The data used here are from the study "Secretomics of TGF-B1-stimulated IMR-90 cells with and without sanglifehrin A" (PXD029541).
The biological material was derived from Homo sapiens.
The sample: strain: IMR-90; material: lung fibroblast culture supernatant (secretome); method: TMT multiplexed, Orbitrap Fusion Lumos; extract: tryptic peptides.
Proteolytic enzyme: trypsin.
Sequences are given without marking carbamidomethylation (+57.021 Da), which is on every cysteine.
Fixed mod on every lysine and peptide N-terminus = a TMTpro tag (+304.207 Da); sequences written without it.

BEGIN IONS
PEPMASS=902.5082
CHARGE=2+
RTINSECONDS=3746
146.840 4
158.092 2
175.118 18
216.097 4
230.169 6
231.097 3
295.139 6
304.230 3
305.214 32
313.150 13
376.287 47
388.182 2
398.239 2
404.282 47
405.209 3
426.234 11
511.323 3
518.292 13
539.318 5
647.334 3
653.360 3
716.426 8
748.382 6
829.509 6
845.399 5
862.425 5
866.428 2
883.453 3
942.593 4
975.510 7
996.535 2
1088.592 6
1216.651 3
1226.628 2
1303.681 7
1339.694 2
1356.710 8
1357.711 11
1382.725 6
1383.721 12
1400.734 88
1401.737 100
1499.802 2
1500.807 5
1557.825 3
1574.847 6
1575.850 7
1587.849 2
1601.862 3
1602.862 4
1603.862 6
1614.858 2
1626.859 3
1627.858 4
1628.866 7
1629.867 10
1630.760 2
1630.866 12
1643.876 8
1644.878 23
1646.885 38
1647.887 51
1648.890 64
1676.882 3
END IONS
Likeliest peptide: VPSQLLNTELTER
Assignment confidence: very strong, 99%
Formula: C72[13C]7H135N19[15N]2O26; Theoretical neutral mass: 1803.0063 Da; Precursor mass error: -2.4 ppm; Explained intensity: 59%; Backbone bonds with an ion: 11 of 12; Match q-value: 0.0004; Protein: Peroxidasin homolog (PXDN, Q92626); Taxon: Homo sapiens
Fragment annotation:
y1-NH3+	158.092
y1+	175.118
int PSQ-H2O	295.139
whole tag	305.214
int PSQ	313.150
a1+	376.287
y3-NH3+	388.182
b1+	404.282
y3+	405.209
int PSQL	426.234
y4+	518.292
int PSQLL	539.318
y5+	647.334
int PSQLLN	653.360
b4+	716.426
y6+	748.382
b5+	829.509
y7-NH3+	845.399
y7+	862.425
b6+	942.593
y8+	975.510
y9+	1088.592
y10+	1216.651
y11+	1303.681
y12-H2O+	1382.725
y12-NH3+	1383.721
y12+	1400.734
y12+ iso1	1401.737